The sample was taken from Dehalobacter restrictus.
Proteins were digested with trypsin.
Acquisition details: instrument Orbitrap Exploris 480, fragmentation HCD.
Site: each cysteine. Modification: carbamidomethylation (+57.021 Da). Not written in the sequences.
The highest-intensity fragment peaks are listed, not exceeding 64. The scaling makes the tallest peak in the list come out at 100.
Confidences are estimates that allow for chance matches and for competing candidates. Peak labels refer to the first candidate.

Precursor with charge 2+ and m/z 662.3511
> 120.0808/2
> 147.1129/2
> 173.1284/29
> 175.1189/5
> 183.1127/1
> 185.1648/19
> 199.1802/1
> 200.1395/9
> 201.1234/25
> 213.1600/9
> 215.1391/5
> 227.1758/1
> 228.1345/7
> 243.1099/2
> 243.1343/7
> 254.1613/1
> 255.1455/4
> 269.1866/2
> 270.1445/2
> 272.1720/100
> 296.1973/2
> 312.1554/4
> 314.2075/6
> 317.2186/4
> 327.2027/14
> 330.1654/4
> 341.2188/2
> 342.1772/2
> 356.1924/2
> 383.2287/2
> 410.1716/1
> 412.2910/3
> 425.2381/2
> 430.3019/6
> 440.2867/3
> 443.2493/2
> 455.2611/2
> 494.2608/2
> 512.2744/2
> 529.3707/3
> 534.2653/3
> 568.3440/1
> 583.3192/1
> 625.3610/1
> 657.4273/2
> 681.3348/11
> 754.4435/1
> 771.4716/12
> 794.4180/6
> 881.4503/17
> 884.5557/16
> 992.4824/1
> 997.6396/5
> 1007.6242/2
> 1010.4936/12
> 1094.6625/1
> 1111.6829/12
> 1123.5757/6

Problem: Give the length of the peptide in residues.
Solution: It has 11 residues.

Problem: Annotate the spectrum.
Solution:
ion	m/z
y1	175.12
y2	272.17
y4	534.27
y5	681.33
y6	794.42
y7	881.45
y8	1010.49
y9	1123.58
b2	201.12
b3	314.21
b4	443.25
y2-H2O	254.16
y2-NH3	255.15
y8-H2O	992.48
b2-H2O	183.11
b3-H2O	296.20
b4-H2O	425.24
b5-H2O	512.27
b6-H2O	625.36
a2	173.13
internal LL-CO	199.18
internal LE-CO	215.14
internal LL	227.18
internal LE	243.13
internal LES-H2O	312.16
internal LES	330.17
internal FFD	410.17
imm F	120.08

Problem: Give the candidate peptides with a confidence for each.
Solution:
1. SLLESLFFDPR: confident, 99%

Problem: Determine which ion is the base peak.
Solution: You are looking at y2 at m/z 272.1720, which corresponds to the last 2 residues (PR), charge 1+.

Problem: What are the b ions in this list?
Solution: b2, b3 and b4.

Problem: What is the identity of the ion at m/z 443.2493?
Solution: The peak at m/z 443.2493 is the ion b4, which here means the first 4 residues (SLLE), charge 1+.

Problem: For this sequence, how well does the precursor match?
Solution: Against the calculated m/z of 662.3508, the error is +0.4 ppm.